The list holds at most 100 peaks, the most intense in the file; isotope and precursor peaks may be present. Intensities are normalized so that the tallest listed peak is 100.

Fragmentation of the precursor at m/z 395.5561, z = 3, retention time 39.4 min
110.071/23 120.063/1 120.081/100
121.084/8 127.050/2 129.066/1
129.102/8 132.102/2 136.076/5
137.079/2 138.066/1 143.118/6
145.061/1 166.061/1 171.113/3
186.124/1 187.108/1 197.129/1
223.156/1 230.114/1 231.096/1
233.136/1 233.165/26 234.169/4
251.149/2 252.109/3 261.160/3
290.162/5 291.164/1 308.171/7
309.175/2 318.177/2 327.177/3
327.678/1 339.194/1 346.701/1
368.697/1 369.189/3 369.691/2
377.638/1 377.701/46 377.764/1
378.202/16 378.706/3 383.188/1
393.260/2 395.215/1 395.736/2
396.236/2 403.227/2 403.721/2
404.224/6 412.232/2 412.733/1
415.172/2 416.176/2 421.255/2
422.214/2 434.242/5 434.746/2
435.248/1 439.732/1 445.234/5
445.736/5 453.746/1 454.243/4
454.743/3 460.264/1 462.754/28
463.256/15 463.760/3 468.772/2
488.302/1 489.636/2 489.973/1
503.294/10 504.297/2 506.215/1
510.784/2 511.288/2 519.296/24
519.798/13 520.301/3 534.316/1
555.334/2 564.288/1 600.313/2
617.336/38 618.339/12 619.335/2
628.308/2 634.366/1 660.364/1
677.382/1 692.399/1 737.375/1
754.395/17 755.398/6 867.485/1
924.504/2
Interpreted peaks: 120.063 -> y1 +T, 404.224 -> y3 +RQ, 503.294 -> y4 +V, 617.336 -> y5 +N, 754.395 -> y6 +H, 377.701 -> y6^2, 867.485 -> y7 +L, 434.242 -> y7^2, 924.504 -> y8 +G, 462.754 -> y8^2, 519.296 -> y9^2 +L, 261.160 -> b2 +FL, 318.177 -> b3 +G, 230.114 -> y2-H2O, 231.096 -> y2-NH3, 600.313 -> y5-NH3, 737.375 -> y6-NH3, 368.697 -> y6-H2O^2, 369.189 -> y6-NH3^2, 453.746 -> y8-H2O^2, 454.243 -> y8-NH3^2, 510.784 -> y9-NH3^2, 460.264 -> b8-H2O^2, 233.165 -> a2, 143.118 -> LG-CO internal, 171.113 -> LG internal, 223.156 -> LH-CO internal, 251.149 -> LH internal, 252.109 -> HN internal, 308.171 -> GLH internal, 421.255 -> LGLH internal, 422.214 -> GLHN internal, 110.071 -> imm. H, 120.081 -> imm. F, 121.084 -> imm. F 13C, 234.169 -> a2 13C, 309.175 -> GLH internal 13C, 369.691 -> y6-NH3^2 13C, 378.202 -> y6^2 13C, 378.706 -> y6^2 13C2, 434.746 -> y7^2 13C, 435.248 -> y7^2 13C2, 454.743 -> y8-NH3^2 13C, 463.256 -> y8^2 13C, 463.760 -> y8^2 13C2, 504.297 -> y4 13C, 511.288 -> y9-NH3^2 13C, 519.798 -> y9^2 13C, 520.301 -> y9^2 13C2, 618.339 -> y5 13C, 755.398 -> y6 13C
Candidate: FLGLHNVRQT
Assignment confidence: 99%
Mods: none | Calculated mass: 1183.6462 Da | Protein match: Aspartate--tRNA ligase, cytoplasmic (DARS1, P14868) | Location: 480-489 | Measured neutral mass: 1183.646 Da

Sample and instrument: The study's record names Escherichia coli and Homo sapiens. Sample details: strain: A549; material: cells. Keep in mind that nobody digested this sample with a protease before measuring it. These are HCD spectra acquired on Orbitrap Exploris 480.